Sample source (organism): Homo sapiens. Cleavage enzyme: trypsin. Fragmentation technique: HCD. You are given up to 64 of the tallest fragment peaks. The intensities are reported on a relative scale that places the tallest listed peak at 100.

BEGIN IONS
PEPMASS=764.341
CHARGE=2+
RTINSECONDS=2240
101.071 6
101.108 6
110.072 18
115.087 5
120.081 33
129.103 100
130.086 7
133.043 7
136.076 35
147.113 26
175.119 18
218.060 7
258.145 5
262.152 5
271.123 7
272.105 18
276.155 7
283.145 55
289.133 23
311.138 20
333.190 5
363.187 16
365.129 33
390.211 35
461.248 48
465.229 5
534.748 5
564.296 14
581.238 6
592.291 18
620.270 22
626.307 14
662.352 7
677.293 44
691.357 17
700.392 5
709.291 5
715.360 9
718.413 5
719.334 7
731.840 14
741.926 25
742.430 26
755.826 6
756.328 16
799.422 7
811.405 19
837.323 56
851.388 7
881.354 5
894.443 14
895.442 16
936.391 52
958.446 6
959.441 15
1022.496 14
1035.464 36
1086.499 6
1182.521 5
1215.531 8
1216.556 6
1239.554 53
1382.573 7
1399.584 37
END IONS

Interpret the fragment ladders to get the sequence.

The 2+ precursor at m/z 764.341 corresponds to a neutral mass of 1526.667 Da.

Series: y; read from: C-terminus; start: water plus a proton (19.018):
y1 147.113: +128.095 = K
y2 276.155: +129.042 = E
y3 363.187: +87.032 = S
y5 620.270: +257.083 = a mass that would fit C(+57.02) + P, or E + Q
y6 677.293: +57.023 = G
y7 837.323: +160.030 = C(+57.02)
y8 936.391: +99.068 = V
y9 1035.464: +99.073 = V
y10 1182.521: +147.057 = F
y11 1239.554: +57.033 = G
y12 1399.584: +160.030 = C(+57.02)
Difference between MH+ and the last y ion: 128.09 = K

b series from the N-terminal end, starting value H+ (1.007):
b2 289.133: +288.126 = a mass that would fit C(+57.02) + K
b(n) 592.291: +303.158 = a mass that would fit F + R
b(n) 691.357: +99.066 = V
b(n) 851.388: +160.031 = C(+57.02)

These singly charged ions give only part of the sequence: KC(cam)GFVVC(cam)G[257.083]SEK.

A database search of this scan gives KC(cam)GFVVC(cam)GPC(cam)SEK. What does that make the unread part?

- PC(cam): calculated 257.083, observed 257.083
Whole peptide: calculated 1526.668 Da, measured 1526.667.

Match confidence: confident, 99%
Fragment annotation: 129.103 y1-H2O+ | 837.323 y7+ | 1239.554 y11+ | 936.391 y8+ | 677.293 y6+ | 1399.584 y12+ | 1035.464 y9+ | 365.129 int. C(cam)GF | 120.081 imm F | 147.113 y1+ | 289.133 b2+ | 620.270 y5+ | 592.291 b5+ | 272.105 b2-NH3+ | 691.357 b6+ | 363.187 y3+ | 564.296 a5+ | 130.086 y1-NH3+ | 276.155 y2+ | 133.043 imm C(cam) | 218.060 int. C(cam)G | 271.123 b2-H2O+ | 851.388 b7+ | 101.108 a1+ | 755.826 parent-NH3++ | 1182.521 y10+ | 258.145 y2-H2O+